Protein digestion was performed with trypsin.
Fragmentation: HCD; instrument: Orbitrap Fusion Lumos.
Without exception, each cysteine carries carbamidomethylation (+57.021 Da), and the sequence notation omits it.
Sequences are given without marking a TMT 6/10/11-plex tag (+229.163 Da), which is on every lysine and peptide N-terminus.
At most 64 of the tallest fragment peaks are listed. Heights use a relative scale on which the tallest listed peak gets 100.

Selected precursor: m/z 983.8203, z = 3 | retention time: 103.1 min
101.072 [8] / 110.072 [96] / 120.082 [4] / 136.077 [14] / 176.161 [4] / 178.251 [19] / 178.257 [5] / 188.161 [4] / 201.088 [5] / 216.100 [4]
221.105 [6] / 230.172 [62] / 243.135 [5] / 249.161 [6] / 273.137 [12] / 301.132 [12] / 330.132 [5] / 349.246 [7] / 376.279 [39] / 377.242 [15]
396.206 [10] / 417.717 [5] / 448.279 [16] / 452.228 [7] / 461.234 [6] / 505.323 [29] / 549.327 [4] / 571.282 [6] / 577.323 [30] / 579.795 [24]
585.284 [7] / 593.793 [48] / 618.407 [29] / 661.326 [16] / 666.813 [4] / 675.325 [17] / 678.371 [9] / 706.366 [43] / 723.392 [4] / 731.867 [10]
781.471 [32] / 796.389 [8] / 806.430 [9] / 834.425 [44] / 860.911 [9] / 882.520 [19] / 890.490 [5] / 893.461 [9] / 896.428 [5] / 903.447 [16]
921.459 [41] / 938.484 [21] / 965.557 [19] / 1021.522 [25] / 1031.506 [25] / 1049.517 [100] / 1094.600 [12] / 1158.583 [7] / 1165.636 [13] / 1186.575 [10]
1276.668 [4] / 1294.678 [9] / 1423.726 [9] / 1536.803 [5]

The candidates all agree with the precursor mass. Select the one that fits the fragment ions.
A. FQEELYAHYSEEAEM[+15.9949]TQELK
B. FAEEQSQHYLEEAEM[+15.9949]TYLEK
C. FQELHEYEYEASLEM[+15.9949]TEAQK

(B)
b and y ion matches: 3 for A, 19 for B and 2 for C.

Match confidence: near certain
What each peak is:
m/z 376.279: y1
m/z 505.323: y2
m/z 618.407: y3
m/z 781.471: y4
m/z 882.520: y5
m/z 377.242: b1
m/z 448.279: b2
m/z 577.323: b3
m/z 706.366: b4
m/z 834.425: b5
m/z 921.459: b6
m/z 1049.517: b7
m/z 1186.575: b8
m/z 593.793: b8^2
m/z 675.325: b9^2
m/z 731.867: b10^2
m/z 796.389: b11^2
m/z 860.911: b12^2
m/z 896.428: b13^2
m/z 965.557: y6-CH4SO
m/z 1094.600: y7-CH4SO
m/z 1165.636: y8-CH4SO
m/z 1294.678: y9-CH4SO
m/z 1423.726: y10-CH4SO
m/z 1536.803: y11-CH4SO
m/z 903.447: b6-H2O
m/z 1031.506: b7-H2O
m/z 585.284: b8-NH3^2
m/z 666.813: b9-NH3^2
m/z 349.246: a1
m/z 549.327: a3
m/z 678.371: a4
m/z 806.430: a5
m/z 893.461: a6
m/z 1021.522: a7
m/z 1158.583: a8
m/z 201.088: internal-AE
m/z 216.100: internal-QS
m/z 243.135: internal-LE
m/z 273.137: internal-HY-CO
m/z 301.132: internal-HY
m/z 330.132: internal-AEE
m/z 101.072: immonium Q
m/z 110.072: immonium H
m/z 120.082: immonium F
m/z 136.077: immonium Y
m/z 230.172: whole tag